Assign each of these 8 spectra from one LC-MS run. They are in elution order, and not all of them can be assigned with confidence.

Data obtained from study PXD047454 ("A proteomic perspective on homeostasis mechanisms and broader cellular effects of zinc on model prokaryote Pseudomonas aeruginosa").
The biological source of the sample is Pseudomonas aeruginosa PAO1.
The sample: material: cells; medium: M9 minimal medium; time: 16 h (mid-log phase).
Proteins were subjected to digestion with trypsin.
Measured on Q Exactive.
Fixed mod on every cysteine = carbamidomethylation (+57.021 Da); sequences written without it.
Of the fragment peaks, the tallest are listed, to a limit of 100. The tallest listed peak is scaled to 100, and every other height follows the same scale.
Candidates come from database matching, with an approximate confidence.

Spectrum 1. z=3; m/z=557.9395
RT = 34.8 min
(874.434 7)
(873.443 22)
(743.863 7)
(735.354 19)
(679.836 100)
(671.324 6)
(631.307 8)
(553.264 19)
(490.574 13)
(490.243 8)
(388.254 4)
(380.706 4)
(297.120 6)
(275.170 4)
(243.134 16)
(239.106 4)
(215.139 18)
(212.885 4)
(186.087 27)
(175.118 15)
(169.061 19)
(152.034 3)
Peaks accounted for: 175.118 -> y1 +R, 380.706 -> y6++, 553.264 -> y9++ +TED, 631.307 -> y11++ +GV, 679.836 -> y12++ +P, 743.863 -> y13++ +Q, 186.087 -> b2 +GQ, 671.324 -> y12-NH3++, 735.354 -> y13-NH3++, 169.061 -> b2-NH3, 297.120 -> b3-NH3
Top hit: GQQPGVTEDRVNSER
Probability: 90%
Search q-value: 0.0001
Source protein: Multidrug efflux outer membrane protein OprN (oprN, Q9I0Y7)

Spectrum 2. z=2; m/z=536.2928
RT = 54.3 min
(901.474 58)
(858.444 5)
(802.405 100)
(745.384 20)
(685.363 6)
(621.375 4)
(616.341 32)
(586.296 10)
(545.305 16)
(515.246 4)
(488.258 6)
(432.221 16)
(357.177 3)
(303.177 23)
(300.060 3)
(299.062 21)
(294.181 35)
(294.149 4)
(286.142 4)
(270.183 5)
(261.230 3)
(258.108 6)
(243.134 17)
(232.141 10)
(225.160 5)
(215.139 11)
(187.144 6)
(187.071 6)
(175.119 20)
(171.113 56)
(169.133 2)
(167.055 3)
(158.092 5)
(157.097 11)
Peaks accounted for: 175.119 -> y1 +R, 545.305 -> y5, 802.405 -> y7 +EQ, 901.474 -> y8 +V, 171.113 -> b2 +LG, 270.183 -> b3 +V, 158.092 -> y1-NH3, 157.097 -> int(GV), 258.108 -> int(EQ), 286.142 -> int(GVE), 357.177 -> int(VEQ)
Top hit: LGVEQSPVSR
Probability: 90%
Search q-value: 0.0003

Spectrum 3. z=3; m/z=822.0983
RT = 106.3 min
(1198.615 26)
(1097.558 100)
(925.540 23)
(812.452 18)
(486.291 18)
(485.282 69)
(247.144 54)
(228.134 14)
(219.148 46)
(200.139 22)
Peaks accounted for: 1097.558 -> y11, 1198.615 -> y12 +T, 228.134 -> b2 +QV, 200.139 -> a2
Top hit: QVVQSLQAQNAVTPSGVVEAGPER
Probability: 60%

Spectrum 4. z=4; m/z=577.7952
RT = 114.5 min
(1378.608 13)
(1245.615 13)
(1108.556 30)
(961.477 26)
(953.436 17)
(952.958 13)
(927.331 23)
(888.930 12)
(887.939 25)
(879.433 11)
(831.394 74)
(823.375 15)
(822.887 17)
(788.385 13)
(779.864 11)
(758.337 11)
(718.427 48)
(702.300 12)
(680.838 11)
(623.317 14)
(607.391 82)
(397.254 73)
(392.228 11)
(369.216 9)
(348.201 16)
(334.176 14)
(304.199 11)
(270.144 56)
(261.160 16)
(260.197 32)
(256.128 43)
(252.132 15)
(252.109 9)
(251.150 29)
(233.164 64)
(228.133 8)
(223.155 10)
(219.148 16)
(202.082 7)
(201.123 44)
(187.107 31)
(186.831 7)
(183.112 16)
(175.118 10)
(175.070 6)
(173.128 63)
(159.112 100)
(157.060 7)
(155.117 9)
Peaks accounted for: 260.197 -> y2 +LK, 397.254 -> y3 +H, 607.391 -> y5 +PI, 304.199 -> y5++, 1108.556 -> y9, 1245.615 -> y10 +H, 623.317 -> y10++, 831.394 -> y14++, 887.939 -> y15++ +L, 961.477 -> y16++ +F, 201.123 -> b2 +LS, 718.427 -> y6-NH3, 822.887 -> y14-NH3++, 879.433 -> y15-NH3++, 952.958 -> y16-NH3++, 183.112 -> b2-H2O, 270.144 -> b3-H2O, 369.216 -> b4-H2O, 173.128 -> a2, 157.060 -> int(SS-H2O), 159.112 -> int(SV-CO), 175.070 -> int(SS), 187.107 -> int(SV), 202.082 -> int(SN), 223.155 -> int(IH-CO), 233.164 -> int(FL-CO), 251.150 -> int(IH), 252.109 -> int(NH), 261.160 -> int(FL), 334.176 -> int(SVF), 348.201 -> int(PIH)
Top hit: LSSVFLSNTNHEEDQPIHLK
Probability: 90%
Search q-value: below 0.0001
Source protein: Electron transfer flavoprotein-ubiquinone oxidoreductase (PA2953, Q9HZP5)

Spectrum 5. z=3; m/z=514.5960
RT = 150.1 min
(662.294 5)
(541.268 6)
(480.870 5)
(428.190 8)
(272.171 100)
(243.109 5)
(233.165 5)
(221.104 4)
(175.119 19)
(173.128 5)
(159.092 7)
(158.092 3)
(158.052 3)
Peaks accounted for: 175.119 -> y1 +R, 272.171 -> y2 +P, 428.190 -> b4, 541.268 -> b5 +I, 158.092 -> a2, 243.109 -> int(QN)
Top hit: NAQNILLAMADDPR
Probability: 90%
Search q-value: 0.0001
Source protein: Small-conductance mechanosensitive channel (PA4394, Q9HW12)

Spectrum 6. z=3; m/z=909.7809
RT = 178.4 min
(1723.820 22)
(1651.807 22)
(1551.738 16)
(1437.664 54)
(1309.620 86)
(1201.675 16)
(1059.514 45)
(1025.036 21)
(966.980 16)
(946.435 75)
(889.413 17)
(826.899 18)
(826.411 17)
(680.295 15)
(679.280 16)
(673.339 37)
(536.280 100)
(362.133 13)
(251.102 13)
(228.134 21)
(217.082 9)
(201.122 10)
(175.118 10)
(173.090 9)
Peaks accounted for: 175.118 -> y1 +R, 536.280 -> y4 +PYT, 673.339 -> y5 +H, 889.413 -> y7 +SE, 946.435 -> y8 +G, 1059.514 -> y9 +L, 1309.620 -> y11 +SY, 1437.664 -> y12 +Q, 1651.807 -> y14 +TL, 826.411 -> y14++, 1025.036 -> y18++, 679.280 -> b6, 966.980 -> y17-NH3++, 173.090 -> int(AT), 217.082 -> int(TD), 228.134 -> int(VQ), 251.102 -> int(SY)
Top hit: ADYTDLVQVATLQSYLGSEHPYTR
Probability: 90%
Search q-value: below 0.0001
Source protein: HDOD domain-containing protein (PA0758, Q9I5H1)

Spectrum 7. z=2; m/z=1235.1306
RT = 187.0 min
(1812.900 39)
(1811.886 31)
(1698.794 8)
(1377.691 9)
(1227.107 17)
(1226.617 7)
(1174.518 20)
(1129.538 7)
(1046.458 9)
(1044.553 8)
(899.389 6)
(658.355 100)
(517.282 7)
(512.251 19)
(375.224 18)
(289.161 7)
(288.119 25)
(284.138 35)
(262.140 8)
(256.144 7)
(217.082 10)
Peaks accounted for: 262.140 -> y2 +DK, 375.224 -> y3 +I, 658.355 -> y5 +PW, 217.082 -> b2 +SE, 288.119 -> b3 +A, 899.389 -> b8, 1046.458 -> b9 +F, 1174.518 -> b11 +GA, 1811.886 -> b18, 1226.617 -> precursor-NH3++, 256.144 -> int(PW-CO), 284.138 -> int(PW), 512.251 -> int(PWID), 1812.900 -> b18 13C
Top hit: SEAFPTEHFGAPLGGSLIPWIDK
Probability: 90%
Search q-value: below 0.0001
Source protein: Aspartate-semialdehyde dehydrogenase (asd, Q51344)

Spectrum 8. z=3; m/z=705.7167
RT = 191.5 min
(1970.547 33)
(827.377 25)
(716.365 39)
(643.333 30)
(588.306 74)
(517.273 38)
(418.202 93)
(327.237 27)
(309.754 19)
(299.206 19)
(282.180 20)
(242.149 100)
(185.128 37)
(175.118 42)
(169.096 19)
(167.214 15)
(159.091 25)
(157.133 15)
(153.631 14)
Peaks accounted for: 175.118 -> y1 +R, 418.202 -> y4 +GGE, 517.273 -> y5 +V, 588.306 -> y6 +A, 716.365 -> y7 +Q, 185.128 -> b2 +AL, 242.149 -> b3 +G, 157.133 -> a2, 169.096 -> int(PA), 282.180 -> int(IPA)
Top hit: ALGIPALQAAFFAQQAVGGER
Probability: 90%
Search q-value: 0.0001
Source protein: Lipopolysaccharide kinase (PA5007, Q9HUF8)